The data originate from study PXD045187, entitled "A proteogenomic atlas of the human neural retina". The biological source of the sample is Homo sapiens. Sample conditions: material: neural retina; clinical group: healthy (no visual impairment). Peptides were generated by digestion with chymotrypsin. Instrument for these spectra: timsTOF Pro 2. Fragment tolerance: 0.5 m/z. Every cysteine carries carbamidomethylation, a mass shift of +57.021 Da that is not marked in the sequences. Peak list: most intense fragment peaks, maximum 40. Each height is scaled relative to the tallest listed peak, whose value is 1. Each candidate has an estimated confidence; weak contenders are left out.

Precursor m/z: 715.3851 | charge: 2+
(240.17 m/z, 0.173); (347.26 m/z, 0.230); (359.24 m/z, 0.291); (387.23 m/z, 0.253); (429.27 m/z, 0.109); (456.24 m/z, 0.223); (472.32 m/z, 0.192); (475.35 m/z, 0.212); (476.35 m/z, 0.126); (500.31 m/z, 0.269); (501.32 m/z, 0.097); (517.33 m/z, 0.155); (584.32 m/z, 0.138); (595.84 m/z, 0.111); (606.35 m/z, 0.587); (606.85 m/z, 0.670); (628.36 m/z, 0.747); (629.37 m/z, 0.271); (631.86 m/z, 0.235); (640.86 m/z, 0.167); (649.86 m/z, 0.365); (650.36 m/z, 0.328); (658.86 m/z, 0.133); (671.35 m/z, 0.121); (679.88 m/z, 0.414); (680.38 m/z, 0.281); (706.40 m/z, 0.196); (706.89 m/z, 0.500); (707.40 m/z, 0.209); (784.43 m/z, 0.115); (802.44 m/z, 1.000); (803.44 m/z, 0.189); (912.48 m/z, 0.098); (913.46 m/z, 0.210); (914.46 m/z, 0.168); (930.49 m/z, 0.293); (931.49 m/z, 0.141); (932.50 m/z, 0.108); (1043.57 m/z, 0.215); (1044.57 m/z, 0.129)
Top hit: APAFLQPDDKKSL (confidence 0.99)
Elemental formula: C65H104N16O20 | Calculated monoisotopic mass: 1428.7613 Da | Intensity explained: 67% | Protein's organism: Homo sapiens | Precursor neutral mass: 1428.756 Da | Order not shown by the fragments: P2-A3, P7-D9
Fragment ions: 240.17 (b3), 347.26 (y3), 359.24 (a4), 387.23 (b4), 472.32 (a5), 475.35 (y4), 500.31 (b5), 501.32 (b5 13C), 595.84 (y10++), 606.35 (b11++), 628.36 (b6), 629.37 (b6 13C), 649.86 (b12++), 679.88 (y12++), 706.40 (p-H2O++), 707.40 (b7-H2O), 784.43 (y7-H2O), 802.44 (y7), 803.44 (y7 13C), 912.48 (y8-H2O), 913.46 (y8-NH3), 930.49 (y8), 931.49 (y8 13C), 1043.57 (y9), 1044.57 (y9 13C)